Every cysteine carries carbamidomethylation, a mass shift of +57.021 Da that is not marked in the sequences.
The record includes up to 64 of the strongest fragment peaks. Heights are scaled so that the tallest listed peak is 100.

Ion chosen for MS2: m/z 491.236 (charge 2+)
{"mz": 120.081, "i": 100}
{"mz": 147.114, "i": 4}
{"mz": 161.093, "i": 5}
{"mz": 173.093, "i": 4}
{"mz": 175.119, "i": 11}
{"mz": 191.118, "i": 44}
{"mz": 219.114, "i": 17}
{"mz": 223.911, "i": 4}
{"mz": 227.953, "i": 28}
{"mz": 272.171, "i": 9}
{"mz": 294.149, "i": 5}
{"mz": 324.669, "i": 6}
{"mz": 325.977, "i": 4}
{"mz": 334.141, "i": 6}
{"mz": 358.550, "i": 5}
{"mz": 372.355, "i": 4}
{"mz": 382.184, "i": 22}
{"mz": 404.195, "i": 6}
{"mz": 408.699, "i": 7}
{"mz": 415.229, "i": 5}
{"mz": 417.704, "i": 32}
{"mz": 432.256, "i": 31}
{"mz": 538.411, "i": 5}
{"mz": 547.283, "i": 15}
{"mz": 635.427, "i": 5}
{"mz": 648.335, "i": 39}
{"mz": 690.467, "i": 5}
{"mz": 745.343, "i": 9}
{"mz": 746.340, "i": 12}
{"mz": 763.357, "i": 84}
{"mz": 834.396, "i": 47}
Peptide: FADTDKER, 0.99
Modifications: none; Calculated mass: 980.4563 Da; Share of listed intensity explained: 84%; Order not shown by the fragments: K6-E7
Ion assignments:
175.119: y1
432.256: y3
547.283: y4
648.335: y5
324.669: y5^2+
763.357: y6
382.184: y6^2+
834.396: y7
417.704: y7^2+
219.114: b2
334.141: b3
415.229: y3-NH3
745.343: y6-H2O
746.340: y6-NH3
408.699: y7-H2O^2+
191.118: a2
120.081: F immonium

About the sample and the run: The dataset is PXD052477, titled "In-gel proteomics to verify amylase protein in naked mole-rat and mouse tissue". Species listed for the study: Mus musculus and Heterocephalus glaber. Experimental condition: extract: in-gel tryptic digest. Protein cleavage by trypsin. Note that the data were acquired on Orbitrap Exploris 480 with HCD fragmentation.